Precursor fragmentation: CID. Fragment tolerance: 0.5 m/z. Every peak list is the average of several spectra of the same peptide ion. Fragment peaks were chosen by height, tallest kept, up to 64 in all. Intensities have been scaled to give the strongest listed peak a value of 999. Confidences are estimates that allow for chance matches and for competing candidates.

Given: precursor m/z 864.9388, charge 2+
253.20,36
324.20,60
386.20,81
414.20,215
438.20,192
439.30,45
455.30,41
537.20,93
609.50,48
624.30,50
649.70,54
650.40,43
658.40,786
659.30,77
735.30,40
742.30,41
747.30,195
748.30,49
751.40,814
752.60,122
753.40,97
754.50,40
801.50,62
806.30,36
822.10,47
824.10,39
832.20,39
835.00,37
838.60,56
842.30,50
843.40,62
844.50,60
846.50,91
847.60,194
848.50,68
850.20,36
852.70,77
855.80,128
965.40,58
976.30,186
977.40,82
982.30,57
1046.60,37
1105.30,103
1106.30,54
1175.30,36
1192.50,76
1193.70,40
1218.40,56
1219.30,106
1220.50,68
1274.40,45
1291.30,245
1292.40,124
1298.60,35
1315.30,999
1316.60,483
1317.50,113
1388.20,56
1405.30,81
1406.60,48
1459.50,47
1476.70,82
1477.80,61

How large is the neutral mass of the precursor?
1727.863 Da, where the mass equals 2 times (m/z − 1.00728).

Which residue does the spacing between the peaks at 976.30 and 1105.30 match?
They sit 129.00 apart, and that matches glutamate (E) (residue mass 129.04).

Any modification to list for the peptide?
Modifications to report: none.

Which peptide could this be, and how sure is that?
AGVWPLEDNPLVNAPH
Match confidence: 99%
Alternative assignments: none close

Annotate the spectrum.
mz,ion
253.20,y(2)
324.20,y(3)
386.20,a(4)
414.20,b(4)
438.20,y(4)
439.30,y(4) M+1
537.20,y(5)
624.30,b(6)
650.40,y(6)
658.40,y(12)++
735.30,b(7)-H2O
747.30,y(7)
748.30,y(7) M+1
751.40,y(13)++
843.40,y(8)-H2O
850.20,b(8)-H2O
855.80,p-H2O++
965.40,b(9)-NH3
976.30,y(9)
977.40,y(9) M+1
982.30,b(9)
1105.30,y(10)
1106.30,y(10) M+1
1192.50,b(11)
1193.70,b(11) M+1
1218.40,y(11)
1274.40,b(12)-NH3
1298.60,y(12)-NH3
1315.30,y(12)
1459.50,b(14)-NH3
1476.70,b(14)
1477.80,b(14) M+1

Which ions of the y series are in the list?
y2, y3, y4, y5, y6, y7, y9, y10, y11, y12 and y13.

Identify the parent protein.
Glycine dehydrogenase (decarboxylating) (gcvP, P33195), residues 887 to 902.

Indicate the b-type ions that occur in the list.
b4, b6, b9, b11 and b14.